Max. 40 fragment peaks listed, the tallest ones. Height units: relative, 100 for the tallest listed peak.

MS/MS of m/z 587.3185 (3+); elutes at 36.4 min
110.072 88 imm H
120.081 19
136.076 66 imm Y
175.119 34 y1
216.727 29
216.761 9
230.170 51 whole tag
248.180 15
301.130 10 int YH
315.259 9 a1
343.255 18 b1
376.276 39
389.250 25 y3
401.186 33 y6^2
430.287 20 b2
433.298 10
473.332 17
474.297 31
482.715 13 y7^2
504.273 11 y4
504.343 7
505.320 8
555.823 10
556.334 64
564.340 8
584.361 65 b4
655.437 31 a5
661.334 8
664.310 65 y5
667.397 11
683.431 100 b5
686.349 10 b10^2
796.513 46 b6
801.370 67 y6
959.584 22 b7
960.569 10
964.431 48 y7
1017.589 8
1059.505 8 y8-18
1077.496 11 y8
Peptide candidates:
* (tmt)-LSPGVIYHC(cam)DLTR (0.99)
PTMs: a TMT 6/10/11-plex tag on the N-terminus and carbamidomethylation on C9; Molecular formula: C75[13C]4H127N20[15N]O22S; Error: +2.7 ppm; Bonds covered: 10 of 12; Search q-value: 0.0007; Protein match: Prolyl endopeptidase (Prep, O70196); Protein positions: 402-414; Measured neutral mass: 1758.934 Da; Specificity: one end was not made by the enzyme

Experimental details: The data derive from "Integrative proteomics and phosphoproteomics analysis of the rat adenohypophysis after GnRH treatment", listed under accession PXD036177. The sample material stems from Rattus norvegicus. Proteins were subjected to digestion with trypsin. Instrument: Q Exactive HF; fragmentation: HCD.